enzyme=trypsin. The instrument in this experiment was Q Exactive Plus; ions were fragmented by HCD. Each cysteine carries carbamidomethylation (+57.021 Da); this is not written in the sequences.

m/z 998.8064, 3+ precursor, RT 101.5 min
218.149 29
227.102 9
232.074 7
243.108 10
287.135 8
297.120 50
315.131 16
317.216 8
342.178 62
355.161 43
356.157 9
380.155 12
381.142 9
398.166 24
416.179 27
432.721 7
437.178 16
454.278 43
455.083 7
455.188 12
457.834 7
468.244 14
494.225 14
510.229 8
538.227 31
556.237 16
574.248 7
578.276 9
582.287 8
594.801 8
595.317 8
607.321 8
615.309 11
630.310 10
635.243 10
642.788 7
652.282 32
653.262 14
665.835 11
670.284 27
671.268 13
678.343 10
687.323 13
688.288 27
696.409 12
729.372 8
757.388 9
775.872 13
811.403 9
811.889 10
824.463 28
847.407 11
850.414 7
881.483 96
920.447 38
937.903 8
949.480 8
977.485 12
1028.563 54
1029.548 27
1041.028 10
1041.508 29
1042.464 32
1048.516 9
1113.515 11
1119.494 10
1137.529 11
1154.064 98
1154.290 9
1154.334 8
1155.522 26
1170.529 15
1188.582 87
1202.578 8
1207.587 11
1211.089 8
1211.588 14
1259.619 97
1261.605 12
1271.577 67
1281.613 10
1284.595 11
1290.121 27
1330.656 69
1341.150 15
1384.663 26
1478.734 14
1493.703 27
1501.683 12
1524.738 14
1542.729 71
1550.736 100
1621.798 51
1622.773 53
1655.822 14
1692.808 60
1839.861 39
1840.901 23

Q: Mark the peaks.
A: 218.15: y2, 227.10: int PE, 232.07: int AC, 287.14: a3, 297.12: b3-H2O, 315.13: b3, 317.22: y3, 355.16: int PEQ, 398.17: b4-H2O, 416.18: b4, 454.28: y4, 455.19: b5-H2O, 468.24: int PEQL, 556.24: b6-H2O, 574.25: b6, 594.80: y11²⁺, 615.31: int PEQLF, 630.31: y12²⁺, 665.84: y13²⁺, 670.28: b7-H2O, 671.27: b7-NH3, 688.29: b7, 696.41: y6, 775.87: y15²⁺, 811.40: y16²⁺, 824.46: y8, 881.48: y9, 920.45: y18²⁺, 1028.56: y10, 1041.03: y20²⁺, 1042.46: b10, 1137.53: b11-H2O, 1154.06: y22²⁺, 1155.52: b11, 1188.58: y11, 1202.58: y23-NH3²⁺, 1211.09: y23²⁺, 1211.59: y23²⁺ iso1, 1259.62: y12, 1261.61: y24²⁺, 1281.61: y25-NH3²⁺, 1284.60: b12-H2O, 1290.12: y25²⁺, 1330.66: y13, 1493.70: y14, 1501.68: b15, 1550.74: y15, 1621.80: y16, 1692.81: y17, 1839.86: y18

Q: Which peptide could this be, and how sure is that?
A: EGQTGTNPEQLFAAGYAACFGGALEHVAK
How sure: 0.99
Another precursor seems to contribute: VNQIGTLTETFDAIEM(ox)AK/2 at m/z 999.00, with 342.18: b3, 494.23: y4, 1170.53: y10, 1271.58: y11, 1384.66: y12, 1542.73: y14, 1655.82: y15